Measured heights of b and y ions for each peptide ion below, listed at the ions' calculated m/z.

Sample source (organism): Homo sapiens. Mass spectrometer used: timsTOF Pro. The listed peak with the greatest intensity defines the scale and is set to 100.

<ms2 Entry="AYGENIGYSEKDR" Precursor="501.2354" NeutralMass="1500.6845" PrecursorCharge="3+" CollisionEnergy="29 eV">
<mz>484.25 541.27 634.30 634.32 715.83 797.38 854.40 967.48 1081.53</mz>
<intensity>43.4 30.2 18.1 35.8 20.8 16.0 100.0 32.6 10.4</intensity>
<assignment>"y8^2" "y9^2" "y11^2" "y5" "y12^2" "y6" "y7" "y8" "y9"</assignment>
</ms2>

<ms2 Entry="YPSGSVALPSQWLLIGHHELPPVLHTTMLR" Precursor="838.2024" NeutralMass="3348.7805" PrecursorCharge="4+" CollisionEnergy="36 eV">
<mz>379.70 492.21 534.31 582.83 591.28 621.34 662.31 758.40 772.42 775.40 869.46 871.48 982.55 1067.60 1093.57 1164.66 1240.16 1288.20</mz>
<intensity>80.2 57.8 64.7 94.0 69.0 66.4 71.5 62.9 94.8 62.9 81.1 61.2 73.3 46.6 100.0 22.4 68.1 82.8</intensity>
<assignment>"y6^2" "b5" "y9^2" "y10^2" "b6" "y5" "b7" "y6" "y13^2" "b8" "y15^2" "y7" "y17^2" "y9" "b20^2" "y10" "b23^2" "y22^2"</assignment>
</ms2>

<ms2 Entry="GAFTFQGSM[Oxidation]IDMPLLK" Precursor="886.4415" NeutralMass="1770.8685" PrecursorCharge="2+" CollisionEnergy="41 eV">
<mz>276.13 377.18 470.33 601.37 652.31 716.40 796.36 829.49 976.52 1063.55 1120.57 1171.51 1248.63 1395.70 1496.75</mz>
<intensity>100.0 99.2 56.2 24.0 52.1 57.0 81.8 34.7 56.2 51.2 49.6 54.5 47.1 60.4 60.4</intensity>
<assignment>"b3" "b4" "y4" "y5" "b6" "y6" "b8" "y7" "y8" "y9" "y10" "b11" "y11" "y12" "y13"</assignment>
</ms2>

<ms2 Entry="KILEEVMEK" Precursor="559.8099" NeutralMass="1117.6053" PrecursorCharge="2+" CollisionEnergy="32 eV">
<mz>407.20 506.26 613.36 635.31 712.42 764.35 843.46 877.43 972.51 990.52</mz>
<intensity>61.8 63.9 55.6 55.6 44.4 50.7 67.4 100.0 74.3 66.0</intensity>
<assignment>"y3" "y4" "b5" "y5" "b6" "y6" "b7" "y7" "b8" "y8"</assignment>
</ms2>

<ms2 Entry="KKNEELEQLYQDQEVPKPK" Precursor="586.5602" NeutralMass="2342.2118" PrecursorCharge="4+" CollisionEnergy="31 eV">
<mz>244.17 371.24 371.71 372.26 469.31 500.26 500.28 534.79 568.38 616.32 629.33 638.33 697.42 702.36 736.89 742.41 759.88 801.41 823.90 825.48 871.45 940.51 999.51 1068.57 1112.59 1275.66</mz>
<intensity>92.4 33.8 53.2 30.0 67.3 36.5 22.1 50.9 100.0 30.8 24.3 26.6 29.7 16.7 46.4 33.5 41.5 46.0 25.5 35.0 32.7 11.0 17.5 30.8 23.6 29.7</intensity>
<assignment>"y2" "b3" "b6^2" "y3" "y4" "b8^2" "b4" "y9^2" "y5" "y10^2" "b5" "b10^2" "y6" "b11^2" "y12^2" "b6" "b12^2" "y13^2" "b13^2" "y7" "b7" "y8" "b8" "y9" "b9" "b10"</assignment>
</ms2>

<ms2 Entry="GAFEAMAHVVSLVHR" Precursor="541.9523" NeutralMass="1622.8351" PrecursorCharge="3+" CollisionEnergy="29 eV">
<mz>276.13 411.25 473.78 509.30 524.33 574.82 610.34 611.36 674.86 710.43 748.40 809.50 946.56 1017.60 1148.64</mz>
<intensity>12.3 34.0 79.0 50.0 66.7 63.6 100.0 43.8 91.4 31.5 74.7 80.9 52.5 31.5 37.6</intensity>
<assignment>"b3" "y3" "y8^2" "y9^2" "y4" "y10^2" "y11^2" "y5" "y12^2" "y6" "y13^2" "y7" "y8" "y9" "y10"</assignment>
</ms2>

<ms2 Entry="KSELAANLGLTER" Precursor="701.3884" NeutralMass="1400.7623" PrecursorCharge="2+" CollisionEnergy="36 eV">
<mz>518.29 529.30 575.31 802.44 873.48 944.52 1057.60 1273.67</mz>
<intensity>100.0 70.2 58.5 51.1 59.6 97.9 95.8 100.0</intensity>
<assignment>"y4" "b5" "y5" "y7" "y8" "y9" "y10" "y12"</assignment>
</ms2>

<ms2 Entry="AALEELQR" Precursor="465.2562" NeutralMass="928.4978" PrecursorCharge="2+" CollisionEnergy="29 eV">
<mz>303.18 385.21 545.30 674.35 787.43 858.47</mz>
<intensity>100.0 86.2 33.9 61.5 65.1 78.9</intensity>
<assignment>"y2" "b4" "y4" "y5" "y6" "y7"</assignment>
</ms2>

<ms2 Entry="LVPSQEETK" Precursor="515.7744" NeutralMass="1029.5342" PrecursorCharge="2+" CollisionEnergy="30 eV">
<mz>248.16 506.25 634.30 721.34 818.39 884.44 917.46</mz>
<intensity>68.7 46.6 83.9 80.5 100.0 87.3 52.5</intensity>
<assignment>"y2" "y4" "y5" "y6" "y7" "b8" "y8"</assignment>
</ms2>

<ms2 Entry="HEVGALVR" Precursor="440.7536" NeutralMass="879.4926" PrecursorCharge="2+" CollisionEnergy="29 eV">
<mz>267.11 366.18 458.31 494.24 515.33 607.32 614.40 743.44</mz>
<intensity>62.2 100.0 64.8 70.3 91.0 49.6 94.6 43.2</intensity>
<assignment>"b2" "b3" "y4" "b5" "y5" "b6" "y6" "y7"</assignment>
</ms2>

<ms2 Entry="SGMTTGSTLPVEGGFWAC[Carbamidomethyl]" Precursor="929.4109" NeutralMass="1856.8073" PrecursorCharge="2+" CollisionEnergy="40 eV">
<mz>250.09 436.16 583.23 622.25 697.28 723.30 836.38 1022.44 1032.50 1135.52 1275.59 1380.63 1422.66 1679.77</mz>
<intensity>55.3 59.7 41.7 42.2 33.5 4.9 39.8 100.0 29.6 34.0 51.0 18.4 37.4 49.5</intensity>
<assignment>"y2" "y3" "y4" "b7" "y6" "b8" "b9" "y9" "b11" "y10" "b14" "y13" "b15" "b17"</assignment>
</ms2>

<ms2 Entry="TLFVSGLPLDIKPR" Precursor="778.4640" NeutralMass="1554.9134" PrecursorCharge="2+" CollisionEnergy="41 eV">
<mz>362.21 400.27 513.35 548.31 605.33 628.38 718.41 838.51 951.60 1008.62 1095.65 1194.72</mz>
<intensity>65.7 72.2 62.9 100.0 68.5 68.5 93.5 53.7 76.9 92.6 30.6 62.1</intensity>
<assignment>"b3" "y3" "y4" "b5" "b6" "y5" "b7" "y7" "y8" "y9" "y10" "y11"</assignment>
</ms2>

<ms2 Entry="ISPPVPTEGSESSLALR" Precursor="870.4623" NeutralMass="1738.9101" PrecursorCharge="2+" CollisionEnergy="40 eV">
<mz>395.23 494.30 646.39 775.43 862.46 1048.53 1094.54 1149.57 1246.63 1268.60 1442.75</mz>
<intensity>100.0 70.3 70.3 49.6 70.3 53.7 43.0 56.2 28.9 59.5 71.9</intensity>
<assignment>"b4" "b5" "y6" "y7" "y8" "y10" "b11" "y11" "y12" "b13" "y14"</assignment>
</ms2>

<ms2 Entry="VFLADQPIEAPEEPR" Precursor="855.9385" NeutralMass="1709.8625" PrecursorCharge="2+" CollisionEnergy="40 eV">
<mz>247.14 431.27 546.29 627.31 674.35 698.35 771.40 827.39 884.49 940.47 1037.53 1165.58 1181.62 1280.61 1351.65</mz>
<intensity>34.4 80.1 97.4 100.0 30.5 70.8 32.4 51.7 60.9 67.5 90.7 50.3 28.5 45.0 33.1</intensity>
<assignment>"b2" "b4" "b5" "y5" "b6" "y6" "b7" "y7" "b8" "y8" "y9" "y10" "b11" "y11" "y12"</assignment>
</ms2>